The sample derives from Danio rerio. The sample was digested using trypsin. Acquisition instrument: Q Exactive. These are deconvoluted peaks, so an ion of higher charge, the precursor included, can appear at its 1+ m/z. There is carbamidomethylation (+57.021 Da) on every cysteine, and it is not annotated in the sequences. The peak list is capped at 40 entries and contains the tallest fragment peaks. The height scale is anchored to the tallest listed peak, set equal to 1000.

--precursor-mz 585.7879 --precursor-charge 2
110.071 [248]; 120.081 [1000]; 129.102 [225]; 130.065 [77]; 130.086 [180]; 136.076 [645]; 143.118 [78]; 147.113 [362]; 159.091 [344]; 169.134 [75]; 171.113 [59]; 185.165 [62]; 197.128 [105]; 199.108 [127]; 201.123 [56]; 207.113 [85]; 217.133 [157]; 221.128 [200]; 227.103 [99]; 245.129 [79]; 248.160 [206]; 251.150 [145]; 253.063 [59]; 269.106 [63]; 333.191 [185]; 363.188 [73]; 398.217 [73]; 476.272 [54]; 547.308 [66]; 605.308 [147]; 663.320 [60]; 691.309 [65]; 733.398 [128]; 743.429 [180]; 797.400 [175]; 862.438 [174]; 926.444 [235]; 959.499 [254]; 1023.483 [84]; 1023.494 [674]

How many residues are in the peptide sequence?
Length: 9 residues.

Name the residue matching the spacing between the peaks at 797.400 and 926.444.
Measured gap 129.044 versus residue mass 129.043: a match to glutamate (E).

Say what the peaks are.
147.113 y1 +K, 333.191 y2 +W, 797.400 y6, 926.444 y7 +E, 1023.494 y8 +P, 245.129 b2 +FP, 129.102 y1-H2O, 130.086 y1-NH3, 733.398 y6-CH4SO, 959.499 y8-CH4SO, 217.133 a2, 199.108 int. PE-CO, 227.103 int. PE, 691.309 int. PEGM[Oxidation]FL, 120.081 Imm-F, 159.091 Imm-W

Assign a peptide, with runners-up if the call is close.
FPEGM[Oxidation]FLWK [0.99]

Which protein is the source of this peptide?
Macrophage-capping protein (scinla, A0JMJ1), residues 542 to 550.

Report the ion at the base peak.
m/z 120.081 is Imm-F: the immonium ion of phenylalanine.